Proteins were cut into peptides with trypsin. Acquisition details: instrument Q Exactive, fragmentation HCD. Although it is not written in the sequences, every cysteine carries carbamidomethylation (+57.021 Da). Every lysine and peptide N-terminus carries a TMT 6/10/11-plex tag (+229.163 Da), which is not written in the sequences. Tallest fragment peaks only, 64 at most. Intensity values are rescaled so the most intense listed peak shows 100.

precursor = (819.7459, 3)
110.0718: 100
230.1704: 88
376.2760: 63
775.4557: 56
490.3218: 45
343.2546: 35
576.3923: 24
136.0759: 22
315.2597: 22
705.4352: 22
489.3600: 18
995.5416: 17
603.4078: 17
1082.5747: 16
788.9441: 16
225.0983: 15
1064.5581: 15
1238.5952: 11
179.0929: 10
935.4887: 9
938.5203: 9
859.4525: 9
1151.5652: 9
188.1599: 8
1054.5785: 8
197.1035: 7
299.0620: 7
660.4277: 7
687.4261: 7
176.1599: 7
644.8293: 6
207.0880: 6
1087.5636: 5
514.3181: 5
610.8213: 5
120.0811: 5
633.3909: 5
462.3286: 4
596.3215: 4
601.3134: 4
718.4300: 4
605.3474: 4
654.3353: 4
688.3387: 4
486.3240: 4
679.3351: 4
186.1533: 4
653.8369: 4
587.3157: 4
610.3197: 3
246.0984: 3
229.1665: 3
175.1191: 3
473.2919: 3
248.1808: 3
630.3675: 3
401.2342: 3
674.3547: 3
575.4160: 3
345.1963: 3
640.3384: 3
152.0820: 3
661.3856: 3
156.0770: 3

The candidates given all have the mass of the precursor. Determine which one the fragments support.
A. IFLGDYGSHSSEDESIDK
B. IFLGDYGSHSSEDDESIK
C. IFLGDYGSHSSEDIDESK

The answer is B, IFLGDYGSHSSEDDESIK. Totals of matched b and y ions: 15 for A, 17 for B and 15 for C.

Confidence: 99%
Peak labels:
ion	m/z
imm(H)	110.0718
imm(F)	120.0811
imm(Y)	136.0759
internal SH-CO	197.1035
internal SH-H2O	207.0880
internal SH	225.0983
cleaved tag	230.1704
a1	315.2597
b1	343.2546
y1	376.2760
a2	462.3286
y2	489.3600
b2	490.3218
a3	575.4160
y3	576.3923
b9-H2O^2	601.3134
b3	603.4078
b9^2	610.3197
b9^2 M+1	610.8213
b10-H2O^2	644.8293
b10^2	653.8369
b10^2 M+1	654.3353
b4	660.4277
y4-H2O	687.4261
y4	705.4352
b5	775.4557
y6	935.4887
b6	938.5203
b7	995.5416
a8	1054.5785
b8-H2O	1064.5581
b8	1082.5747
y8	1151.5652
y9	1238.5952